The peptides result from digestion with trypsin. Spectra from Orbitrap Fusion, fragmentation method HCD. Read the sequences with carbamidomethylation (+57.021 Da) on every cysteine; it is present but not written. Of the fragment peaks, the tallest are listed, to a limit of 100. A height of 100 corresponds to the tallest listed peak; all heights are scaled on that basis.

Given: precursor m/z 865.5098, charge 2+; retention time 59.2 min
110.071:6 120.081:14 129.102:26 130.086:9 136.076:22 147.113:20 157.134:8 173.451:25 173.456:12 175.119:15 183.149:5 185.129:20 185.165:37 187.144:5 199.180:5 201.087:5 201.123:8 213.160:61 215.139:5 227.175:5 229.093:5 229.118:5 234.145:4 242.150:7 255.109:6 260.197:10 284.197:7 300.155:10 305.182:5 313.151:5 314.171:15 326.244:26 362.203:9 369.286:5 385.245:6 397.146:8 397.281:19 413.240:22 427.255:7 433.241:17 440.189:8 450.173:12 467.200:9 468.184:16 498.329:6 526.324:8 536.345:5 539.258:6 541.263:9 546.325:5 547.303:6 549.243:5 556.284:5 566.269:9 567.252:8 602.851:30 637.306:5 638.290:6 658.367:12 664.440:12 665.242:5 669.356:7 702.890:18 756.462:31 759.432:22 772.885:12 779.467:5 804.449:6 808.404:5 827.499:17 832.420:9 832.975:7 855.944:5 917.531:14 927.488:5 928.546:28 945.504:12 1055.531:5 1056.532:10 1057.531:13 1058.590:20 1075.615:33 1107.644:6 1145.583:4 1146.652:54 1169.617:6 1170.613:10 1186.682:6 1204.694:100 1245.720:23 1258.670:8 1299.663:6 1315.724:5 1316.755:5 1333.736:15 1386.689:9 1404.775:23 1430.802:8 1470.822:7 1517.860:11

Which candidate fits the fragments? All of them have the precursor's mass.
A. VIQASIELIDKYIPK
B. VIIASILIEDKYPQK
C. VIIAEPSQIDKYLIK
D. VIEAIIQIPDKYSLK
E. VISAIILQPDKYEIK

Answer: C (VIIAEPSQIDKYLIK).

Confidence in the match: very strong
Assigned peaks: y1-18 at 129.102; y1-17 at 130.086; immonium Y at 136.076; y1 at 147.113; a2 at 185.165; b2 at 213.160; y2 at 260.197; int. PSQ at 313.151; int. IAE at 314.171; b3 at 326.244; a4 at 369.286; b4 at 397.281; int. IIAE at 427.255; a5 at 498.329; b5 at 526.324; y4 at 536.345; int. PSQID at 541.263; y10^2 at 602.851; y11-18^2 at 658.367; y5 at 664.440; int. PSQIDK at 669.356; y12^2 at 702.890; y13^2 at 759.432; y6 at 779.467; y9 at 1107.644; y10-18 at 1186.682; y10 at 1204.694; y11-18 at 1315.724; y11 at 1333.736; y12 at 1404.775; b13 at 1470.822; y13 at 1517.860